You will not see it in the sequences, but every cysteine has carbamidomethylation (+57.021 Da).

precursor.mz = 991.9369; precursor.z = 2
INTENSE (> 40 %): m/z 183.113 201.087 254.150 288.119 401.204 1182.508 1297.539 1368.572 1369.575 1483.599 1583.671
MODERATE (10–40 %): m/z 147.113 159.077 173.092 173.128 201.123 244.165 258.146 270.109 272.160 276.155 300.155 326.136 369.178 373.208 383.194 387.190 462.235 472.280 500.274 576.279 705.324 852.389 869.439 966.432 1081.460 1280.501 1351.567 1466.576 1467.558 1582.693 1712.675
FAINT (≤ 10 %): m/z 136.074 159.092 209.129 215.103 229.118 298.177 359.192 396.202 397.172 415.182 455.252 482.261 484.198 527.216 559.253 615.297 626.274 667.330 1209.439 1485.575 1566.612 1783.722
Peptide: LSAEVDADTDNFENWEK [99%]
Mods: none; Monoisotopic mass: 1981.8541 Da; Explained intensity: 80%; Organism: Sordaria macrospora; Residues whose order the peaks leave open: L1-S2
Interpreted peaks: 147.113 -> y1, 159.077 -> int SA, 159.092 -> immonium W, 173.092 -> int AE-CO, 173.128 -> a2, 183.113 -> b2-H2O, 201.087 -> int AE, 201.123 -> b2, 215.103 -> int VD, 229.118 -> int EV, 244.165 -> a3, 254.150 -> b3-H2O, 258.146 -> y2-H2O, 270.109 -> int SAE-H2O, 272.160 -> b3, 276.155 -> y2, 288.119 -> int SAE, 300.155 -> int AEV, 373.208 -> a4, 383.194 -> b4-H2O, 387.190 -> int SAEV, 401.204 -> b4, 415.182 -> int AEVD, 462.235 -> y3, 472.280 -> a5, 482.261 -> b5-H2O, 500.274 -> b5, 559.253 -> y4-NH3, 576.279 -> y4, 615.297 -> b6, 705.324 -> y5, 852.389 -> y6, 966.432 -> y7, 1081.460 -> y8, 1182.508 -> y9, 1280.501 -> y10-NH3, 1297.539 -> y10, 1368.572 -> y11, 1369.575 -> y11+i, 1466.576 -> y12-NH3, 1483.599 -> y12

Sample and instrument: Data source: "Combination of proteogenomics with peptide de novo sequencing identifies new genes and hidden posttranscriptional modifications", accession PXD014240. The analysed material came from Sordaria macrospora. Sample details: strain: R19027 (wild type); genotype: wild type; genome: PRJNA391581; material: mycelium; time: 7 days; medium: BMM liquid medium; method: trypsin digestion, pH 8. Enzymatic digestion was performed using trypsin.